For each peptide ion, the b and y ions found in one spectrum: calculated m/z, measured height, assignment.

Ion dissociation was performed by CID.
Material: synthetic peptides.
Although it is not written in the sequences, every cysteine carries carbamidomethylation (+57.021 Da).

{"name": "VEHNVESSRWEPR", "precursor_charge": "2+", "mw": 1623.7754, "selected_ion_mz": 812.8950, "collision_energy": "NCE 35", "msms": [[272.172,44,"y2"],[354.669,1,"b6++"],[366.177,3,"b3"],[398.185,1,"b7++"],[401.214,1,"y3"],[441.701,1,"b8++"],[459.233,1,"y7++"],[480.220,8,"b4"],[573.289,1,"y9++"],[579.289,7,"b5"],[587.294,9,"y4"],[612.791,2,"b10++"],[630.310,3,"y10++"],[677.313,3,"b11++"],[698.839,79,"y11++"],[708.331,11,"b6"],[725.839,2,"b12++"],[743.395,2,"y5"],[763.361,5,"y12++"],[795.363,41,"b7"],[830.427,1,"y6"],[882.395,3,"b8"],[917.459,13,"y7"],[1038.496,5,"b9"],[1046.501,2,"y8"],[1145.570,2,"y9"],[1224.576,6,"b10"],[1259.613,1,"y10"],[1353.618,100,"b11"],[1450.671,4,"b12"],[1525.714,1,"y12"]]}

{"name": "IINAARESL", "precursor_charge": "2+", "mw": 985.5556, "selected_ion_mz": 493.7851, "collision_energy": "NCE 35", "msms": [[219.134,5,"y2"],[227.175,28,"b2"],[288.161,8,"y5++"],[320.200,1,"b6++"],[341.218,10,"b3"],[348.177,1,"y3"],[380.701,7,"y7++"],[384.722,2,"b7++"],[412.255,10,"b4"],[428.238,25,"b8++"],[437.243,10,"y8++"],[483.293,12,"b5"],[504.278,7,"y4"],[575.315,21,"y5"],[639.394,5,"b6"],[646.352,16,"y6"],[760.395,100,"y7"],[768.436,8,"b7"],[855.468,7,"b8"],[873.479,4,"y8"]]}

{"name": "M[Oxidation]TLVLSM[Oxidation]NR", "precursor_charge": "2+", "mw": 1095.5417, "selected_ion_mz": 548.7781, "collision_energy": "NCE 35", "msms": [[175.119,1,"y1"],[249.090,29,"b2"],[262.118,1,"y4++"],[289.162,6,"y2"],[362.174,30,"b3"],[368.195,1,"y6++"],[424.737,2,"y7++"],[436.197,12,"y3"],[461.243,49,"b4"],[475.260,1,"y8++"],[523.229,60,"y4"],[574.327,15,"b5"],[636.313,100,"y5"],[661.359,5,"b6"],[735.382,76,"y6"],[808.394,4,"b7"],[848.466,27,"y7"],[922.437,2,"b8"],[949.514,3,"y8"]]}

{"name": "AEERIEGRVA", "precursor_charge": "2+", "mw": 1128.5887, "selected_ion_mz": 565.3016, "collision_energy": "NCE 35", "msms": [[189.123,1,"y2"],[201.087,1,"b2"],[266.148,1,"y5++"],[300.161,1,"b5++"],[322.690,1,"y6++"],[330.130,1,"b3"],[345.224,1,"y3"],[393.193,1,"b7++"],[400.741,21,"y7++"],[402.246,19,"y4"],[465.262,100,"y8++"],[471.244,21,"b8++"],[486.231,4,"b4"],[520.778,3,"b9++"],[529.783,22,"y9++"],[531.289,6,"y5"],[599.315,2,"b5"],[644.373,7,"y6"],[728.357,14,"b6"],[785.379,1,"b7"],[800.474,1,"y7"],[929.516,1,"y8"],[941.480,1,"b8"],[1058.559,1,"y9"]]}